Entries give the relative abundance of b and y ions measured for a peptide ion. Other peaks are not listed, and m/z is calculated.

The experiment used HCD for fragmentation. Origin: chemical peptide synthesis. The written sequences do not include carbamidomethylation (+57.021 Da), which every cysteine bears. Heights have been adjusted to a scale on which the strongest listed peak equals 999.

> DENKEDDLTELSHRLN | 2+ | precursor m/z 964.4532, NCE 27
mz:245.0768 ab:198 "b2"
mz:359.1198 ab:102 "b3"
mz:402.2459 ab:364 "y3"
mz:487.2147 ab:233 "b4"
mz:539.3049 ab:438 "y4"
mz:616.2573 ab:357 "b5"
mz:626.3369 ab:824 "y5"
mz:731.2842 ab:455 "b6"
mz:739.4210 ab:512 "y6"
mz:785.3970 ab:382 "y13++"
mz:841.8845 ab:407 "b14++"
mz:842.4185 ab:999 "y14++"
mz:846.3112 ab:462 "b7"
mz:868.4636 ab:416 "y7"
mz:898.4265 ab:944 "b15++"
mz:906.9398 ab:585 "y15++"
mz:959.3953 ab:101 "b8"
mz:969.5112 ab:546 "y8"
mz:1082.5953 ab:540 "y9"
mz:1189.4855 ab:140 "b10"
mz:1197.6222 ab:338 "y10"
mz:1312.6492 ab:351 "y11"
mz:1441.6918 ab:120 "y12"

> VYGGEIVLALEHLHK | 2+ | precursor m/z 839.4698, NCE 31
mz:147.1128 ab:100 "y1"
mz:263.1390 ab:347 "b2"
mz:284.1717 ab:378 "y2"
mz:320.1605 ab:142 "b3"
mz:377.1819 ab:94 "b4"
mz:397.2558 ab:155 "y3"
mz:480.7849 ab:24 "y8++"
mz:506.2245 ab:354 "b5"
mz:530.3191 ab:34 "y9++"
mz:534.3147 ab:413 "y4"
mz:586.8611 ab:35 "y10++"
mz:619.3086 ab:394 "b6"
mz:651.3824 ab:20 "y11++"
mz:663.3573 ab:370 "y5"
mz:679.8932 ab:58 "y12++"
mz:708.4039 ab:154 "y13++"
mz:718.3770 ab:135 "b7"
mz:766.4170 ab:26 "b14++"
mz:776.4413 ab:615 "y6"
mz:789.9355 ab:121 "y14++"
mz:831.4611 ab:48 "b8"
mz:847.4785 ab:822 "y7"
mz:902.4982 ab:43 "b9"
mz:960.5625 ab:999 "y8"
mz:1015.5823 ab:18 "b10"
mz:1059.6310 ab:907 "y9"
mz:1144.6249 ab:18 "b11"
mz:1172.7150 ab:358 "y10"
mz:1281.6837 ab:27 "b12"
mz:1301.7576 ab:69 "y11"
mz:1358.7791 ab:78 "y12"
mz:1394.7678 ab:35 "b13"
mz:1415.8005 ab:533 "y13"

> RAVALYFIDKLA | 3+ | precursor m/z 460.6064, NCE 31
mz:203.1390 ab:19 "y2"
mz:280.1761 ab:24 "y5++"
mz:327.2139 ab:42 "b3"
mz:331.2340 ab:102 "y3"
mz:353.7103 ab:16 "y6++"
mz:398.2510 ab:413 "b4"
mz:446.2609 ab:238 "y4"
mz:511.3351 ab:999 "b5"
mz:559.3450 ab:182 "y5"
mz:645.8821 ab:19 "b11++"
mz:674.3984 ab:597 "b6"
mz:706.4134 ab:151 "y6"
mz:821.4669 ab:121 "b7"
mz:869.4767 ab:29 "y7"
mz:934.5509 ab:15 "b8"
mz:1049.5779 ab:35 "b9"

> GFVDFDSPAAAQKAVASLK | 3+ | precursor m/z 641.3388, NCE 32
mz:147.1128 ab:372 "y1"
mz:205.0972 ab:840 "b2"
mz:260.1969 ab:170 "y2"
mz:304.1656 ab:113 "b3"
mz:347.2289 ab:101 "y3"
mz:418.2660 ab:107 "y4"
mz:419.1925 ab:122 "b4"
mz:493.8033 ab:65 "y10++"
mz:577.8482 ab:999 "y12++"
mz:588.3715 ab:95 "y6"
mz:621.3643 ab:529 "y13++"
mz:678.8777 ab:558 "y14++"
mz:716.4665 ab:64 "y7"
mz:752.4119 ab:534 "y15++"
mz:809.9254 ab:813 "y16++"
mz:844.5251 ab:140 "y8"
mz:859.4596 ab:264 "y17++"
mz:915.5622 ab:205 "y9"
mz:986.5993 ab:119 "y10"
mz:1057.6365 ab:146 "y11"
mz:1154.6892 ab:276 "y12"

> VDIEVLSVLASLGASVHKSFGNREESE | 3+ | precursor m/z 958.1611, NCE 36
mz:215.1026 ab:422 "b2"
mz:328.1867 ab:595 "b3"
mz:457.2293 ab:960 "b4"
mz:556.2977 ab:227 "b5"
mz:649.2787 ab:88 "y5"
mz:660.3024 ab:166 "y11++"
mz:817.3819 ab:193 "y15++"
mz:820.3431 ab:236 "y7"
mz:873.9239 ab:190 "y16++"
mz:917.4399 ab:338 "y17++"
mz:952.9585 ab:322 "y18++"
mz:967.4116 ab:217 "y8"
mz:1009.5005 ab:412 "y19++"
mz:1054.4436 ab:999 "y9"
mz:1059.0347 ab:223 "y20++"
mz:1102.5508 ab:328 "y21++"
mz:1159.0928 ab:267 "y22++"
mz:1182.5386 ab:553 "y10"
mz:1319.5974 ab:793 "y11"
mz:1418.6659 ab:196 "y12"
mz:1505.6979 ab:249 "y13"
mz:1576.7350 ab:127 "y14"
mz:1633.7565 ab:430 "y15"
mz:1746.8406 ab:88 "y16"
mz:1833.8726 ab:144 "y17"
mz:1904.9097 ab:90 "y18"

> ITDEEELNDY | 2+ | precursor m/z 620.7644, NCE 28
mz:182.0812 ab:999 "y1"
mz:215.1390 ab:109 "b2"
mz:297.1081 ab:377 "y2"
mz:330.1660 ab:59 "b3"
mz:411.1510 ab:77 "y3"
mz:459.2086 ab:101 "b4"
mz:588.2512 ab:110 "b5"
mz:717.2938 ab:391 "b6"
mz:830.3778 ab:134 "b7"
mz:944.4207 ab:79 "b8"
mz:1059.4476 ab:101 "b9"

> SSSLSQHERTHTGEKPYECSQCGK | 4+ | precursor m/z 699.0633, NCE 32
mz:147.1128 ab:92 "y1"
mz:175.0713 ab:287 "b2"
mz:204.1343 ab:122 "y2"
mz:262.1034 ab:110 "b3"
mz:364.1649 ab:175 "y3"
mz:370.1467 ab:82 "y6++"
mz:564.7261 ab:472 "y9++"
mz:579.2555 ab:202 "y5"
mz:625.7972 ab:150 "b11++"
mz:628.7736 ab:81 "y10++"
mz:642.6415 ab:85 "b17+++"
mz:646.6246 ab:124 "y16+++"
mz:676.3211 ab:134 "b12++"
mz:689.6388 ab:166 "y17+++"
mz:693.2949 ab:201 "y11++"
mz:721.8056 ab:93 "y12++"
mz:735.3251 ab:306 "y18+++"
mz:739.2862 ab:245 "y6"
mz:772.3294 ab:331 "y13++"
mz:778.0113 ab:179 "y19+++"
mz:807.0220 ab:999 "y20+++"
mz:833.4006 ab:361 "b15++"
mz:844.7167 ab:268 "y21+++"
mz:873.7274 ab:714 "y22+++"
mz:1031.3921 ab:111 "y8"
mz:1128.4448 ab:427 "y9"

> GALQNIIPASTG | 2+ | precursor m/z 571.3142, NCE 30
mz:129.0659 ab:44 "b2"
mz:177.0870 ab:308 "y2"
mz:242.1499 ab:296 "b3"
mz:264.1190 ab:121 "y3"
mz:370.2085 ab:47 "b4"
mz:432.2089 ab:999 "y5"
mz:484.2514 ab:64 "b5"
mz:545.2930 ab:306 "y6"
mz:597.3355 ab:235 "b6"
mz:710.4196 ab:173 "b7"
mz:965.5414 ab:63 "b10"

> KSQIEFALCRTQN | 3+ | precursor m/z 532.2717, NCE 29
mz:133.0608 ab:315 "y1"
mz:216.1343 ab:19 "b2"
mz:261.1194 ab:26 "y2"
mz:293.6634 ab:48 "b5++"
mz:339.6530 ab:58 "y5++"
mz:344.1928 ab:49 "b3"
mz:362.1670 ab:31 "y3"
mz:367.1976 ab:62 "b6++"
mz:396.1951 ab:195 "y6++"
mz:402.7162 ab:77 "b7++"
mz:431.7136 ab:29 "y7++"
mz:457.2769 ab:109 "b4"
mz:459.2582 ab:10 "b8++"
mz:505.2478 ab:17 "y8++"
mz:518.2681 ab:197 "y4"
mz:586.3195 ab:435 "b5"
mz:617.3240 ab:114 "b10++"
mz:667.8479 ab:109 "b11++"
mz:678.2988 ab:999 "y5"
mz:731.8772 ab:282 "b12++"
mz:733.3879 ab:495 "b6"
mz:791.3829 ab:486 "y6"
mz:804.4250 ab:654 "b7"
mz:862.4200 ab:107 "y7"
mz:917.5091 ab:68 "b8"
mz:1009.4884 ab:31 "y8"

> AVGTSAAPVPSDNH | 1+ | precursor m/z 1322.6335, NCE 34
mz:156.0768 ab:85 "y1"
mz:270.1197 ab:105 "y2"
mz:385.1466 ab:57 "y3"
mz:472.1786 ab:50 "y4"
mz:487.2511 ab:23 "b6"
mz:558.2882 ab:31 "b7"
mz:569.2314 ab:999 "y5"
mz:655.3409 ab:35 "b8"
mz:668.2998 ab:22 "y6"
mz:765.3526 ab:203 "y7"
mz:836.3897 ab:42 "y8"
mz:1152.5280 ab:29 "y12"

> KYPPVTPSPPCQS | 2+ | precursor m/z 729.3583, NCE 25
mz:234.1084 ab:185 "y2"
mz:292.1656 ab:476 "b2"
mz:389.2183 ab:75 "b3"
mz:394.1391 ab:60 "y3"
mz:484.2660 ab:43 "b9++"
mz:491.1919 ab:127 "y4"
mz:532.7924 ab:72 "b10++"
mz:585.3395 ab:369 "b5"
mz:588.2446 ab:999 "y5"
mz:612.8077 ab:72 "b11++"
mz:675.2767 ab:46 "y6"
mz:676.8370 ab:394 "b12++"
mz:686.3872 ab:510 "b6"
mz:772.3294 ab:496 "y7"
mz:783.4399 ab:23 "b7"
mz:870.4720 ab:713 "b8"
mz:873.3771 ab:347 "y8"
mz:967.5247 ab:78 "b9"
mz:1064.5775 ab:40 "b10"
mz:1069.4983 ab:116 "y10"
mz:1166.5510 ab:594 "y11"
mz:1224.6082 ab:240 "b11"

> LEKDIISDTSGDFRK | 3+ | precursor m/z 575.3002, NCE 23
mz:147.1128 ab:169 "y1"
mz:225.6448 ab:70 "y3++"
mz:243.1339 ab:308 "b2"
mz:311.6690 ab:80 "y5++"
mz:355.1850 ab:140 "y6++"
mz:405.7089 ab:393 "y7++"
mz:450.2823 ab:127 "y3"
mz:457.7451 ab:96 "b8++"
mz:463.2223 ab:94 "y8++"
mz:486.2558 ab:119 "b4"
mz:506.7383 ab:304 "y9++"
mz:508.2690 ab:139 "b9++"
mz:563.2804 ab:347 "y10++"
mz:565.3093 ab:83 "y4"
mz:599.3399 ab:92 "b5"
mz:619.8224 ab:148 "y11++"
mz:622.3307 ab:288 "y5"
mz:637.8091 ab:51 "b12++"
mz:677.3359 ab:594 "y12++"
mz:709.3628 ab:298 "y6"
mz:712.4240 ab:114 "b6"
mz:741.3834 ab:999 "y13++"
mz:789.3939 ab:39 "b14++"
mz:799.4560 ab:41 "b7"
mz:805.9047 ab:233 "y14++"
mz:810.4105 ab:145 "y7"
mz:914.4829 ab:135 "b8"
mz:1012.4694 ab:101 "y9"

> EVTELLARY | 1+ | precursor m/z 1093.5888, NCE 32
mz:229.1183 ab:170 "b2"
mz:330.1660 ab:258 "b3"
mz:338.1823 ab:208 "y2"
mz:409.2194 ab:195 "y3"
mz:459.2086 ab:999 "b4"
mz:522.3035 ab:160 "y4"
mz:572.2926 ab:810 "b5"
mz:635.3875 ab:970 "y5"
mz:685.3767 ab:284 "b6"
mz:756.4138 ab:110 "b7"
mz:764.4301 ab:113 "y6"
mz:865.4778 ab:70 "y7"
mz:912.5149 ab:857 "b8"
mz:964.5462 ab:475 "y8"

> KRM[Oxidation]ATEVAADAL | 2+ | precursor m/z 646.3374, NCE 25
mz:132.1019 ab:27 "y1"
mz:203.1390 ab:82 "y2"
mz:285.2033 ab:6 "b2"
mz:318.1660 ab:33 "y3"
mz:367.1867 ab:11 "b6++"
mz:389.2031 ab:29 "y4"
mz:416.7209 ab:40 "b7++"
mz:432.2387 ab:4 "b3"
mz:452.2395 ab:146 "b8++"
mz:460.2402 ab:36 "y5"
mz:487.7580 ab:193 "b9++"
mz:503.2759 ab:9 "b4"
mz:545.2715 ab:999 "b10++"
mz:559.3086 ab:17 "y6"
mz:580.7900 ab:742 "b11++"
mz:604.3235 ab:14 "b5"
mz:688.3512 ab:4 "y7"
mz:733.3661 ab:54 "b6"
mz:832.4346 ab:109 "b7"
mz:903.4717 ab:106 "b8"
mz:974.5088 ab:83 "b9"
mz:1089.5358 ab:63 "b10"
mz:1160.5729 ab:24 "b11"
mz:1163.5725 ab:14 "y11"